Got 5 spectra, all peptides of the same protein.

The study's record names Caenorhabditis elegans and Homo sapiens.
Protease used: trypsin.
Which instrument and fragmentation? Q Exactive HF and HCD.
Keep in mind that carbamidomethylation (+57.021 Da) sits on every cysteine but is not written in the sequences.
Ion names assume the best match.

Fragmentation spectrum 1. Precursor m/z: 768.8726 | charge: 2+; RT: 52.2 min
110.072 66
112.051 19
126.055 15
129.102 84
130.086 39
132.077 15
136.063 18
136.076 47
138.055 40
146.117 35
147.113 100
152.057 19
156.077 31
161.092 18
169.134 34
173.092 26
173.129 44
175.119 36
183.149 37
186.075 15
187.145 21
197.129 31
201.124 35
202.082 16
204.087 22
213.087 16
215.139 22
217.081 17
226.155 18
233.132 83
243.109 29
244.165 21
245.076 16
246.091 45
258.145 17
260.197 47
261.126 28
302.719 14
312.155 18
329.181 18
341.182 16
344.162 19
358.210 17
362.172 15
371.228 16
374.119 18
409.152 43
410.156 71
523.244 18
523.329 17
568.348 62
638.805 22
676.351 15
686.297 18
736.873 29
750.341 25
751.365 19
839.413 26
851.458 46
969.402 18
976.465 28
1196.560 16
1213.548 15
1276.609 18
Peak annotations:
y1 +K: 147.11
y2 +I: 260.20
y6: 676.35
y7 +Y: 839.41
y8 +H: 976.47
y11 +TAQ: 1276.61
y11^2: 638.81
b2 +M(ox)I: 261.13
b3 +T: 362.17
y1-H2O: 129.10
y1-NH3: 130.09
y3-H2O: 371.23
b2-CH4SO: 197.13
b3-H2O: 344.16
b11-CH4SO: 1213.55
a2: 233.13
precursor-CH4SO^2: 736.87
imm(H): 110.07
imm(Y): 136.08
Peptide: M(ox)ITAQHYASEEIK, probability 0.99

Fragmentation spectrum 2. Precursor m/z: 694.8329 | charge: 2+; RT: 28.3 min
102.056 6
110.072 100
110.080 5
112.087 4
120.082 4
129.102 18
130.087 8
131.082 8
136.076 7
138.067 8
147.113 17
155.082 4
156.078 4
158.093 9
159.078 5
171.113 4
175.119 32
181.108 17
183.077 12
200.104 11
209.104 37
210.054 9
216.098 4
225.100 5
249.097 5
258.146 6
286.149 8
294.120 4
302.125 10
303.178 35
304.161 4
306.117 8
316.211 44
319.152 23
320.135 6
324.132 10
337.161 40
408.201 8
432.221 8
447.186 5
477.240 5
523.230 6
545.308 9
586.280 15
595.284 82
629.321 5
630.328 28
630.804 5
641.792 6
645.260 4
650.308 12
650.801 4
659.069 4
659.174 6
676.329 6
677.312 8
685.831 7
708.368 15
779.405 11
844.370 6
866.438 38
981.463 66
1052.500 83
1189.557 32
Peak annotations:
y1 +R: 175.12
y2 +Q: 303.18
y3 +E: 432.22
y4 +I: 545.31
y5 +Y: 708.37
y6 +A: 779.41
y7 +S: 866.44
y8 +D: 981.46
y9 +A: 1052.50
y10 +H: 1189.56
y10^2: 595.28
b2 +AQ: 200.10
b3 +H: 337.16
b4 +A: 408.20
b5 +D: 523.23
y1-NH3: 158.09
y2-NH3: 286.15
y10-H2O^2: 586.28
y11-H2O^2: 650.31
y11-NH3^2: 650.80
b2-NH3: 183.08
b3-H2O: 319.15
b3-NH3: 320.14
precursor-H2O^2: 685.83
int(SA-CO): 131.08
int(SA): 159.08
int(HA-CO): 181.11
int(HA): 209.10
int(HAD): 324.13
imm(E): 102.06
imm(H): 110.07
imm(R-NH3): 112.09
imm(Y): 136.08
Peptide: AQHADSAYIEQR, probability 0.99

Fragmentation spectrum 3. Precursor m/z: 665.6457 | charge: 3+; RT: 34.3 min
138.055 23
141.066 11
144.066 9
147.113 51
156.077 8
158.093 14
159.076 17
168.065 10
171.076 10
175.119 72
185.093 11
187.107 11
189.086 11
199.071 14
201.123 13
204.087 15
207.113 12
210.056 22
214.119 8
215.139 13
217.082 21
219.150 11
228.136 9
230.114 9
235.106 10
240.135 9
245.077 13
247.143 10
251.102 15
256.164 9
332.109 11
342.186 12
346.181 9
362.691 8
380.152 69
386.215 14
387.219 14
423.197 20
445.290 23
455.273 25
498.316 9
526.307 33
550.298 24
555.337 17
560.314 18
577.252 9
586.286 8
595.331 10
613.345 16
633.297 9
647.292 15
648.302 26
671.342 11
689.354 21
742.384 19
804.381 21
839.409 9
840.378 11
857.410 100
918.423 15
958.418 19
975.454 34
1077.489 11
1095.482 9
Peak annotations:
y1 +K: 147.11
y4 +AAR: 445.29
y5 +D: 560.31
y6 +E: 689.35
y7 +D: 804.38
y8 +N: 918.42
y9 +G: 975.45
b3 +RNA: 342.19
b4 +L: 455.27
b4^2: 228.14
b5 +A: 526.31
b6 +S: 613.35
b7 +E: 742.38
b8 +D: 857.41
b10 +YG: 1077.49
y6-H2O: 671.34
y9-NH3: 958.42
b6-H2O: 595.33
b7-H2O^2: 362.69
b8-H2O: 839.41
b8-NH3: 840.38
a5: 498.32
int(AS-H2O): 141.07
int(AS): 159.08
int(SE-CO): 189.09
int(SE-H2O): 199.07
int(SE): 217.08
int(ED): 245.08
int(ALA): 256.16
int(SED): 332.11
Peptide: RNALASEDYGNDEDAARK, probability 0.99

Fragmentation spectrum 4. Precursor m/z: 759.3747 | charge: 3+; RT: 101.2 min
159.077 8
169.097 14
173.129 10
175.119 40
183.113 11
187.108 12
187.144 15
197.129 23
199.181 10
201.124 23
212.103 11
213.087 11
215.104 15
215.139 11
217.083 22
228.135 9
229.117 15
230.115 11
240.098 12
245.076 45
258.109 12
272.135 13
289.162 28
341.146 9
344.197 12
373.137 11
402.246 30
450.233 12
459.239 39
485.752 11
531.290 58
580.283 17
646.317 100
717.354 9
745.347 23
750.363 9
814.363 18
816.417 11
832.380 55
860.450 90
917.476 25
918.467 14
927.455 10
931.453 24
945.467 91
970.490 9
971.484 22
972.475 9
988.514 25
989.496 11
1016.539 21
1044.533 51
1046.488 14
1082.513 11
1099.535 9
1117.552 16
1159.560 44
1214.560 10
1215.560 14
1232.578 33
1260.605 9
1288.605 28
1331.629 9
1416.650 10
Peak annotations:
y1 +R: 175.12
y2 +N: 289.16
y3 +I: 402.25
y4 +E: 531.29
y5 +D: 646.32
y7 +TL: 860.45
y8 +Q: 988.51
y9 +E: 1117.55
y10 +D: 1232.58
y11 +V: 1331.63
b2 +LD: 229.12
b7: 745.35
b8 +S: 832.38
b9 +I: 945.47
b10 +V: 1044.53
b11 +D: 1159.56
b11^2: 580.28
b12 +E: 1288.61
b13 +Q: 1416.65
y2-NH3: 272.14
y8-H2O: 970.49
y8-NH3: 971.48
y8-H2O^2: 485.75
y9-H2O: 1099.54
y10-H2O: 1214.56
y10-NH3: 1215.56
b8-H2O: 814.36
b9-H2O: 927.46
a2: 201.12
a7: 717.35
a10: 1016.54
a12: 1260.61
int(GT): 159.08
int(VD-CO): 187.11
int(TL-CO): 187.14
int(TL-H2O): 197.13
int(QT-H2O): 212.10
int(VD): 215.10
int(TL): 215.14
int(DE-CO): 217.08
int(IN): 228.14
int(QT): 230.12
int(EQ-H2O): 240.10
int(DE): 245.08
int(EQ): 258.11
int(DEQ): 373.14
Peptide: LDGTRSDSIVDEQTLDEINR, probability 0.99

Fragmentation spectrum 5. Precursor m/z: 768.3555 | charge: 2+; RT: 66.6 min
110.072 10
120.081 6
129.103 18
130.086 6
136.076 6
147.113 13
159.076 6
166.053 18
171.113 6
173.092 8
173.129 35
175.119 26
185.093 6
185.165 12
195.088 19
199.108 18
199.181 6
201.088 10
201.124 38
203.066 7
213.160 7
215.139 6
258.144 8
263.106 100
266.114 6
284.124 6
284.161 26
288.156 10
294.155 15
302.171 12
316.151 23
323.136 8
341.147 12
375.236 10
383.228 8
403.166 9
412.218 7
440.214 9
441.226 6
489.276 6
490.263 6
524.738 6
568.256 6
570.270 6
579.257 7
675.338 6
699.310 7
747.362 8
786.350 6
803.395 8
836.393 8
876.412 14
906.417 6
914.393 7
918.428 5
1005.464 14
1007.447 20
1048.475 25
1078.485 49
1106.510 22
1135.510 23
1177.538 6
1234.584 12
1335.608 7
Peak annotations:
y1 +R: 175.12
y3 +LS: 375.24
y4 +D: 490.26
y6 +QE: 747.36
y7 +E: 876.41
y8 +M: 1007.45
y9 +A: 1078.49
y10 +V: 1177.54
y11 +G: 1234.58
y12 +T: 1335.61
b2 +EA: 201.09
b3-H2O: 284.12
b4-H2O: 341.15
b5-H2O: 440.21
a2: 173.09
int(TGV): 258.14
int(DLS): 316.15
Peptide: EATGVAMEQEDLSR, probability 0.99

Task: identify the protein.
Spectrin beta chain (sma-1, G5EFW3, Caenorhabditis elegans).